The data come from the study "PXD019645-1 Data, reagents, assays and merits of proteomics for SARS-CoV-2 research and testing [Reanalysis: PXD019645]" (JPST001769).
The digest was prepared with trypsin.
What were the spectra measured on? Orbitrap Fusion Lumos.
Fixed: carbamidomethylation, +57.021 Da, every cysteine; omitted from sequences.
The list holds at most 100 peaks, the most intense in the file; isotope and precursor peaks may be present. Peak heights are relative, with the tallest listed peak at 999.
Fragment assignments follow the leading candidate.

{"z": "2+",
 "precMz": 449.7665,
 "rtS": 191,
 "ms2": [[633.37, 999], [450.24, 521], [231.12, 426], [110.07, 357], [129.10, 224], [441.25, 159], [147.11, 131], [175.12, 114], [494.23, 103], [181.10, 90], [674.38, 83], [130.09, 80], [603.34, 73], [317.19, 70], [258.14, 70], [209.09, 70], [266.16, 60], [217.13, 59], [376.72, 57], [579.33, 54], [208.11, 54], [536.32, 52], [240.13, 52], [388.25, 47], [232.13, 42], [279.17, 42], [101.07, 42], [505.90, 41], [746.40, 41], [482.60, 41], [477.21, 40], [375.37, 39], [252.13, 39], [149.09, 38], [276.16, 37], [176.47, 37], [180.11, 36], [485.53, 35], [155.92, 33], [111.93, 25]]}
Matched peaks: y(5) (633.37), immonium H (110.07), y(1) (175.12), y(5)^2+ (317.19), b(2) (266.16), y(6)-H2O^2+ (376.72), y(4) (536.32)
Interpretation: KHPFLTR
Confidence: toss-up
Neutral mass: 897.518 Da